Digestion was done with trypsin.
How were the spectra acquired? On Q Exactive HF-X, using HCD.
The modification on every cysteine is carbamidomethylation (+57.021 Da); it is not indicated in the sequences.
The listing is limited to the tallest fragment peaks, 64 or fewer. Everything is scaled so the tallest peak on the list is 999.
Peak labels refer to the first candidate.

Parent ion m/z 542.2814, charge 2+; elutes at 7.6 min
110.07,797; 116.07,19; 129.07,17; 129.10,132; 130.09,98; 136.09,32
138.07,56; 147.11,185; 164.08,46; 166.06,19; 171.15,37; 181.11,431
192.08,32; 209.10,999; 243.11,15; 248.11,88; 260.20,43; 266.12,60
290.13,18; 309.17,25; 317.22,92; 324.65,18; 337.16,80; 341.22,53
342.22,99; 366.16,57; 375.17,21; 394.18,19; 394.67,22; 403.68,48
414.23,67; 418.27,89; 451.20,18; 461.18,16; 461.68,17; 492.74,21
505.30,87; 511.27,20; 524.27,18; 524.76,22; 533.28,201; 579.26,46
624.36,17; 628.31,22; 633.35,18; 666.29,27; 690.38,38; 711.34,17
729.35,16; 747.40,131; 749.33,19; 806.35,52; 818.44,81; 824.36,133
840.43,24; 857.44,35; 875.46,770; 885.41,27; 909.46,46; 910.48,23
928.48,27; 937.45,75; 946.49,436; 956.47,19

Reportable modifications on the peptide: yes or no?
No, there is none to report.

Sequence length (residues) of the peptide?
Its length is 12 residues.

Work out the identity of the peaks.
110.07 immonium H | 129.07 internal-AG | 129.10 y1-H2O | 130.09 y1-NH3 | 147.11 y1 | 181.11 a2 | 209.10 b2 | 243.11 internal-GGQ | 248.11 b3-H2O | 260.20 y2 | 266.12 b3 | 290.13 b7^2+ | 309.17 a4 | 317.22 y3 | 324.65 b8-H2O^2+ | 337.16 b4 | 375.17 b9-H2O^2+ | 394.18 b5 | 403.68 b10-H2O^2+ | 418.27 y4 | 451.20 b6 | 505.30 y5 | 533.28 parent-H2O^2+ | 579.26 b7 | 633.35 y6 | 666.29 b8 | 690.38 y7 | 747.40 y8 | 749.33 b9-H2O | 806.35 b10-H2O | 818.44 y9 | 824.36 b10 | 857.44 y10-H2O | 875.46 y10 | 909.46 a11 | 928.48 y11-H2O | 937.45 b11 | 946.49 y11

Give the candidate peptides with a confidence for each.
HAGAGGQSTGLK, probability 0.99

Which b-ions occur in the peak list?
b2, b3, b4, b5, b6, b7, b8, b10 and b11.

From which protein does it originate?
1,3-beta-glucan synthase/callose synthase catalytic subunit (A0A0F7SRW0), residues 556 to 567.

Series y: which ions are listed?
y1, y2, y3, y4, y5, y6, y7, y8, y9, y10 and y11.